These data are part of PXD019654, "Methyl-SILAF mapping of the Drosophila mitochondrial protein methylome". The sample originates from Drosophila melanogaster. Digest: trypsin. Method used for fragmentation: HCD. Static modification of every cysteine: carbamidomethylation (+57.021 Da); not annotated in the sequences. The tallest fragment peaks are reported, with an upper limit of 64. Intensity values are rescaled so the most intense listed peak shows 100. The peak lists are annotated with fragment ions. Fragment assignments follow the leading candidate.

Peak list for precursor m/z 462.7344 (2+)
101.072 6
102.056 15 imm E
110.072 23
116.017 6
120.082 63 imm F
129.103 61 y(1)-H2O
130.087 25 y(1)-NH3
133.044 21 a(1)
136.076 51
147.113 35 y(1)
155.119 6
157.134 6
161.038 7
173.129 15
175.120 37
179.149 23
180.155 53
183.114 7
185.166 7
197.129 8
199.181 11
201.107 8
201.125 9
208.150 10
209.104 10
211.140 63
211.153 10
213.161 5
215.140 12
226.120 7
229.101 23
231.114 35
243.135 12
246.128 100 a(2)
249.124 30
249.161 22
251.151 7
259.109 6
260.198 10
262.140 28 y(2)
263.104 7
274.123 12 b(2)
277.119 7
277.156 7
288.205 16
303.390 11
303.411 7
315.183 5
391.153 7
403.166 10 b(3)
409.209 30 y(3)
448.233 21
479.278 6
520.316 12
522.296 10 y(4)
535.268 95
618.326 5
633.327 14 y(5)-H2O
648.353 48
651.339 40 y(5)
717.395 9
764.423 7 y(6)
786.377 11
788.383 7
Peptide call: CIEIFDK (confidence 0.90)
Elemental formula: C41H65N9O13S
Calculated mass: 923.4423 Da
Precursor error: +13.0 ppm
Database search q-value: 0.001
Protein: Presequence protease, mitochondrial (CG3107, Q9V9E3)
Protein positions: 429-435
Organism: Drosophila melanogaster
Order not shown by the fragments: none